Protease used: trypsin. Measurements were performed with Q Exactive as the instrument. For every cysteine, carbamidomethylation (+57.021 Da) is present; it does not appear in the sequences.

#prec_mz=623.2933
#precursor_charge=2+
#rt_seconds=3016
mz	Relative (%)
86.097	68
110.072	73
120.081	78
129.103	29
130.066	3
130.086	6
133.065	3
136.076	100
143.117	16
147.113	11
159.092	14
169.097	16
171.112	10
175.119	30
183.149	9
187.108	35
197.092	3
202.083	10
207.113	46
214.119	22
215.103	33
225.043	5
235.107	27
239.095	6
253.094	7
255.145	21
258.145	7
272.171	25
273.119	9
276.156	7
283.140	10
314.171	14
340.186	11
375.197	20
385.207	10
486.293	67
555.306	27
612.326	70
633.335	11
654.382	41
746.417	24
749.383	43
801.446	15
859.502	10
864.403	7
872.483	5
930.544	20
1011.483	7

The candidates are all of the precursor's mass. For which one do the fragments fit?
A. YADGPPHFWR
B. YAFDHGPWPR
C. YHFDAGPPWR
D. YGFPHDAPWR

B = YAFDHGPWPR. Count the b and y ions that match: 3 for A, 9 for B, 3 for C and 1 for D.

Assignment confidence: 0.99
Fragment assignments: imm. H (110.072); imm. F (120.081); imm. Y (136.076); imm. W (159.092); y1 (175.119); a2 (207.113); b2 (235.107); internal-DH (253.094); y2-17 (255.145); y2 (272.171); y6^2+ (375.197); y4 (555.306); y5 (612.326); y6 (749.383); y7 (864.403); y8 (1011.483)